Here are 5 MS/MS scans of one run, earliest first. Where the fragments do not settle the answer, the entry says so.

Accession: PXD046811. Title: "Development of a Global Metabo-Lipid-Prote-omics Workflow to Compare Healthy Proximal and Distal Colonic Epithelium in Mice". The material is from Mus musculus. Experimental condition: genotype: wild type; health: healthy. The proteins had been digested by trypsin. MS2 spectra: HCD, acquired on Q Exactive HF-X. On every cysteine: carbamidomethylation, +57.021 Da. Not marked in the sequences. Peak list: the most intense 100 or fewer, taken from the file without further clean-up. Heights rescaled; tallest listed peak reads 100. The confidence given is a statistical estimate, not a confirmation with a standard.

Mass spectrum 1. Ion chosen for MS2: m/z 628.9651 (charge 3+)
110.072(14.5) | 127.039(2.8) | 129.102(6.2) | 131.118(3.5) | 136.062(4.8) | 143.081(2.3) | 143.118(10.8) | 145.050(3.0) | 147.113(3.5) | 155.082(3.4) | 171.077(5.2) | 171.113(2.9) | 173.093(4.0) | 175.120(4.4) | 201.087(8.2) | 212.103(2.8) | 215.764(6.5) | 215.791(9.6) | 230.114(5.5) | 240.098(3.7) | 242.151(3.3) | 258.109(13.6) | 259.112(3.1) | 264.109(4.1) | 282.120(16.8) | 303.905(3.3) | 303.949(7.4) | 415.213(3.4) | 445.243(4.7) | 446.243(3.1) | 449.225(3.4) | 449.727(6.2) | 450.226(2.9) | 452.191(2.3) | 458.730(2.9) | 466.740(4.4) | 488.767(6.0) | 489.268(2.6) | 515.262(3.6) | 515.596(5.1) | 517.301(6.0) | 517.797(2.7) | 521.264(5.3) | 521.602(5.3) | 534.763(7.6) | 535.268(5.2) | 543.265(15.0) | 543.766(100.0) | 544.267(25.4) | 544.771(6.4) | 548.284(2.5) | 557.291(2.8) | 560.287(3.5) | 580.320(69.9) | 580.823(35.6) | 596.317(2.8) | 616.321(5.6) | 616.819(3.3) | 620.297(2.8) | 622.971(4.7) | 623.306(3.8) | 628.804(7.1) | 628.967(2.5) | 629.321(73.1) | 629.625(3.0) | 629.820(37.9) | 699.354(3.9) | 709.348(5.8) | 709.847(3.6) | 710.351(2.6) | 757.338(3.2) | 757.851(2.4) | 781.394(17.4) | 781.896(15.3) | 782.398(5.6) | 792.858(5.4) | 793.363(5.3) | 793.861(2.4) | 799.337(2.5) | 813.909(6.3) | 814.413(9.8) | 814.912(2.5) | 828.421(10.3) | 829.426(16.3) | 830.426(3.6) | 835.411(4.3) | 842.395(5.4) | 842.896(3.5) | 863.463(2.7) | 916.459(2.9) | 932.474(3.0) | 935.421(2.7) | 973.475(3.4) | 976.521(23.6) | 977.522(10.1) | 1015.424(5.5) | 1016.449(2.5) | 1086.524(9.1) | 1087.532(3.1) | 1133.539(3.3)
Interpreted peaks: none
Peptide call: none found

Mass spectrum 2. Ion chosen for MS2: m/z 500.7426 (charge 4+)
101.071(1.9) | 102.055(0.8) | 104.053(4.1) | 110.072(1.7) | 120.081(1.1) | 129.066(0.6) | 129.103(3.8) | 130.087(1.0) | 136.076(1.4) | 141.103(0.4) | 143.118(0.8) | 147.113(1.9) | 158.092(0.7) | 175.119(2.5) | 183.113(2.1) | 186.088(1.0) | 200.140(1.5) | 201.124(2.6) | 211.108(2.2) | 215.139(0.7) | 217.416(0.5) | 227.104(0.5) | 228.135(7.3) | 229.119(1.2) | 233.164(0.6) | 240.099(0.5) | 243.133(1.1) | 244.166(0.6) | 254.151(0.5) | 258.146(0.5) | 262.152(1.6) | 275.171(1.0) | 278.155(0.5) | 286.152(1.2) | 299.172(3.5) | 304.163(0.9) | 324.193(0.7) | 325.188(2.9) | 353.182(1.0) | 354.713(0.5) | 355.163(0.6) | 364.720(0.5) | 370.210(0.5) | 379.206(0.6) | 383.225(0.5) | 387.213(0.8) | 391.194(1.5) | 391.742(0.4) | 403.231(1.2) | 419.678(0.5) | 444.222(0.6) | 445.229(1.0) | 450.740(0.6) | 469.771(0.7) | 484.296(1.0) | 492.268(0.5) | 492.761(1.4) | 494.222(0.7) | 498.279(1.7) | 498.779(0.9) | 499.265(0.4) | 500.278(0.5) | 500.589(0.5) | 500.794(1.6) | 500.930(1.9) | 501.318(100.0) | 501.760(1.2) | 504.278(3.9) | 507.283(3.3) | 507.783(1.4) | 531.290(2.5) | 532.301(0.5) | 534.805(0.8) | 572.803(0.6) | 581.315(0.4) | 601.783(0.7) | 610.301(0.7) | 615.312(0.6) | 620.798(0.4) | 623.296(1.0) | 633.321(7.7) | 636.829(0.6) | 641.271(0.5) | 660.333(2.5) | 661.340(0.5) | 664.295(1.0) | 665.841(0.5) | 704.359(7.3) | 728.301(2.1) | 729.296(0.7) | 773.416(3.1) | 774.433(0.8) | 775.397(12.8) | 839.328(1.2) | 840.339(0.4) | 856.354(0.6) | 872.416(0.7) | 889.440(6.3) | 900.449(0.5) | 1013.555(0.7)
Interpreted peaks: y1 +K at 147.113, y2 +M at 278.155, y3 +T at 379.206, y4 +D at 494.222, y5 +M[Oxidation] at 641.271, y6 +S at 728.301, y7 +Q at 856.354, b7++ at 391.742, b10 +SSG at 1013.555, b10++ at 507.283, b11++ +M at 572.803, b12++ +Q at 636.829, y1-H2O at 129.103, y1-NH3 at 130.087, y6-CH4SO at 664.295, y7-NH3 at 839.328, y7-H2O++ at 419.678, b7-NH3++ at 383.225, b9-H2O++ at 469.771, b10-H2O++ at 498.279, imm(Q) at 101.071, imm(M) at 104.053, b10-H2O++ isotope at 498.779, b10++ isotope at 507.783, y7-NH3 isotope at 840.339
Peptide call: KGRPMVISSGMQSM[Oxidation]DTMK
Conf.: 0.98
Matched intensity: 13%; Organism: Mus musculus; Order not shown by the fragments: K1-I7, S8-G10

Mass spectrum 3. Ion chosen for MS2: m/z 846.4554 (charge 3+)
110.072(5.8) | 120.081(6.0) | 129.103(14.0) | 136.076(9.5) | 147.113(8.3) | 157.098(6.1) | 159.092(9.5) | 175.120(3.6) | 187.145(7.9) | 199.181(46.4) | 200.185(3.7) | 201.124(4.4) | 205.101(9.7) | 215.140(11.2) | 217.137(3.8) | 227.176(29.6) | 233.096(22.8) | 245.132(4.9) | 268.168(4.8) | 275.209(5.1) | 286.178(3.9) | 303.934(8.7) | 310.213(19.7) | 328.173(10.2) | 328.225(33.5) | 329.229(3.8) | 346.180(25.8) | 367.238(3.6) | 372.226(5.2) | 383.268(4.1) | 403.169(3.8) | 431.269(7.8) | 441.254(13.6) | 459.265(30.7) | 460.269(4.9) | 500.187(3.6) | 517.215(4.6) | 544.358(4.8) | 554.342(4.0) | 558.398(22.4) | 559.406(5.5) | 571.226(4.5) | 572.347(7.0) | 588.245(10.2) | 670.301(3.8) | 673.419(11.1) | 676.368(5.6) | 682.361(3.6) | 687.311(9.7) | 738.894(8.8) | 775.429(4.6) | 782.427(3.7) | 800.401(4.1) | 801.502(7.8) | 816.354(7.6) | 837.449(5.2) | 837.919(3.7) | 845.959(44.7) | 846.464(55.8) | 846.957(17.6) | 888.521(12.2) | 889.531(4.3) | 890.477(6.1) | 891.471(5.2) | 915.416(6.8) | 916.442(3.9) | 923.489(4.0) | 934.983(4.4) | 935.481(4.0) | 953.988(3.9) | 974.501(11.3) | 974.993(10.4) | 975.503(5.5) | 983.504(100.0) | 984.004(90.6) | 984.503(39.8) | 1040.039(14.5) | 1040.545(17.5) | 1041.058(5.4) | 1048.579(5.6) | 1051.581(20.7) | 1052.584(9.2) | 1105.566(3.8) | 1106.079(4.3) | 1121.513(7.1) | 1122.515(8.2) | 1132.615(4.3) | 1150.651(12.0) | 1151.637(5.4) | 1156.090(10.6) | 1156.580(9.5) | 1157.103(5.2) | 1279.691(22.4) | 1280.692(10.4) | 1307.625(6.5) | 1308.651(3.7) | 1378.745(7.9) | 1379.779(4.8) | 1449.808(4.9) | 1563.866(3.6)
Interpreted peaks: none
Peptide call: no peptide assigned

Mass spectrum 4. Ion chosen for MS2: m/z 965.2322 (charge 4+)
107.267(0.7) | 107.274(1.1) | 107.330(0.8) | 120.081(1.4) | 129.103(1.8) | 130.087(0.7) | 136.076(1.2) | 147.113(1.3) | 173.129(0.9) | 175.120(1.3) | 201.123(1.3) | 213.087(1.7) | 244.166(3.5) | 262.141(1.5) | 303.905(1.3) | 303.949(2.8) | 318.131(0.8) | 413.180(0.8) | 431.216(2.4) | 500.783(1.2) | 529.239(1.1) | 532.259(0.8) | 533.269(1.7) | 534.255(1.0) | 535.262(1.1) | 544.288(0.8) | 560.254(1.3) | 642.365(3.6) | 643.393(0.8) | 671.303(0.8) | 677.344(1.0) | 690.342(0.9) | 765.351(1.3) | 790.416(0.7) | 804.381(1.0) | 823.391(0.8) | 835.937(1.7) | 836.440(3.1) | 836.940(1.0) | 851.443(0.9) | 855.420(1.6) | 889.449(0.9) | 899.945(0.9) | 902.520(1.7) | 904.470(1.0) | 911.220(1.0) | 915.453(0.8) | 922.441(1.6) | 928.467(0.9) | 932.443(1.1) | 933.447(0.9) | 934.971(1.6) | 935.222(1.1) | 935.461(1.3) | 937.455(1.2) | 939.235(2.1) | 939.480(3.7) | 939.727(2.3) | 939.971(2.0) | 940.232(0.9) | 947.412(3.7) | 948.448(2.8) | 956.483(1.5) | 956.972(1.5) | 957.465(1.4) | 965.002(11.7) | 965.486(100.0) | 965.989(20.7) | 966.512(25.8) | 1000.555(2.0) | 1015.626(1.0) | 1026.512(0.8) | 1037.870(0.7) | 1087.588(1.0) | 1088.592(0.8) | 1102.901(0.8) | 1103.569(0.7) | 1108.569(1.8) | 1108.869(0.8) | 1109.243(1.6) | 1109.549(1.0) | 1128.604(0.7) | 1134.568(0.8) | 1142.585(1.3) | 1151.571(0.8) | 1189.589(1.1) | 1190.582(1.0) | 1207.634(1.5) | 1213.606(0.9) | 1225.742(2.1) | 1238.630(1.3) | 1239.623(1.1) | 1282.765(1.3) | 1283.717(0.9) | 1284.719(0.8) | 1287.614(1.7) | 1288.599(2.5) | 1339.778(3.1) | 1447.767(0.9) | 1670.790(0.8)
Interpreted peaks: none
Peptide call: unassigned

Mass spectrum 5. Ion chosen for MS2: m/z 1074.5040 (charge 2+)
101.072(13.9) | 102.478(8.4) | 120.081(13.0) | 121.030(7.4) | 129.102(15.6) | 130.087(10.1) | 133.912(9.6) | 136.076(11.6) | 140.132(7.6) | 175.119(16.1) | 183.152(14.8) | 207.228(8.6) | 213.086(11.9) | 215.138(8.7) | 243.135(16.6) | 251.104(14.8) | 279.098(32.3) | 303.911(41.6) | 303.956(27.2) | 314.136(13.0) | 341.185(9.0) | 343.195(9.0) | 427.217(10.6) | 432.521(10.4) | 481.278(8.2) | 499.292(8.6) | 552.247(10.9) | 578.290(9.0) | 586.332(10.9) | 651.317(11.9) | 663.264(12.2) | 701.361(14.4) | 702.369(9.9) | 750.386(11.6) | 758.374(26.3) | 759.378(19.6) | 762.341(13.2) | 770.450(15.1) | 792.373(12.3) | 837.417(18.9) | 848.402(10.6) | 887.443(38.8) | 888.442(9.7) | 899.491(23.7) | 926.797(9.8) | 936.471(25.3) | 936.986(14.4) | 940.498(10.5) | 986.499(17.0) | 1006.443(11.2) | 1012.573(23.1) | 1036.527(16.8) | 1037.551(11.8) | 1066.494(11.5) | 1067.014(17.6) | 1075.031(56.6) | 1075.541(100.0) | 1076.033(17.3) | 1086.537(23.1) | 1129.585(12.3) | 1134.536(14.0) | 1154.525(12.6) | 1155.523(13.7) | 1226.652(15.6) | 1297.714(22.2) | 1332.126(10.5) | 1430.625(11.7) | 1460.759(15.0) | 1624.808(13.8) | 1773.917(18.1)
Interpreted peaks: none
Peptide call: unknown